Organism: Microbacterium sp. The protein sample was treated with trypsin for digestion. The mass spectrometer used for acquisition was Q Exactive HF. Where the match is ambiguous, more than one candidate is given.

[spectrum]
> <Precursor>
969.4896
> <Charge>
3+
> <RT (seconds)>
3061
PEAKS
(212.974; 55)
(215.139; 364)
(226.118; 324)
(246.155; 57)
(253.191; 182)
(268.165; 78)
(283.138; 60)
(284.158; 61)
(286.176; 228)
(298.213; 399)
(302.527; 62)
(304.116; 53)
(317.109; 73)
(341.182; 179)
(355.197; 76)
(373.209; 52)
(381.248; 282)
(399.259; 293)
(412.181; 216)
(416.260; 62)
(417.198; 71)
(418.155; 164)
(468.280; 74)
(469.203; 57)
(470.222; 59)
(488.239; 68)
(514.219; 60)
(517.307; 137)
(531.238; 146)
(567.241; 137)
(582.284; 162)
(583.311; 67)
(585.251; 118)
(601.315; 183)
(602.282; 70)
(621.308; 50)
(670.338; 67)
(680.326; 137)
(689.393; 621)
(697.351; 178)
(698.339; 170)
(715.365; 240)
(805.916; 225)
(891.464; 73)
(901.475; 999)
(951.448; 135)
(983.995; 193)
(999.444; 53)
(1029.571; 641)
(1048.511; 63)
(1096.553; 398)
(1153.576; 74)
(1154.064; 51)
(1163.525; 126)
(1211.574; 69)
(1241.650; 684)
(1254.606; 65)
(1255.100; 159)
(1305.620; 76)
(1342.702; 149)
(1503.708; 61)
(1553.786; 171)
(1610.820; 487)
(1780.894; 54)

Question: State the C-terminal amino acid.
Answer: R = arginine.

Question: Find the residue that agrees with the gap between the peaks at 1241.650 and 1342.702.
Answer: The residue matching the gap of 101.052 is threonine (T), residue mass 101.048.

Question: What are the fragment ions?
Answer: 246.155: y2; 416.260: y4; 517.307: y5; 689.393: y7; 901.475: y9; 1029.571: y10; 1241.650: y12; 1342.702: y13; 1553.786: y15; 1610.820: y16; 805.916: y16(2+); 1780.894: y18; 983.995: y20(2+); 1096.553: y22(2+); 1153.576: y23(2+); 1254.606: y25(2+); 298.213: b3; 399.259: b4; 601.315: b6; 715.365: b7; 381.248: b4-H2O; 468.280: b5-H2O; 583.311: b6-H2O; 697.351: b7-H2O; 698.339: b7-NH3; 215.139: internal LT; 226.118: internal PQ; 268.165: internal IGP; 283.138: internal PQG; 286.176: internal ALT; 304.116: internal TSD; 317.109: internal SDN; 341.182: internal PDK; 373.209: internal ALTS; 412.181: internal PQGE; 417.198: internal LTSD; 418.155: internal TSDN; 469.203: internal PQGEG; 582.284: internal PQGEGI; 1255.100: y25(2+) iso1

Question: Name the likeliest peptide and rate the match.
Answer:
- LALTSDNPQGEGIGPNTPDKPDTATGLAR (99%)

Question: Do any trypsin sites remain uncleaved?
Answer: None were missed.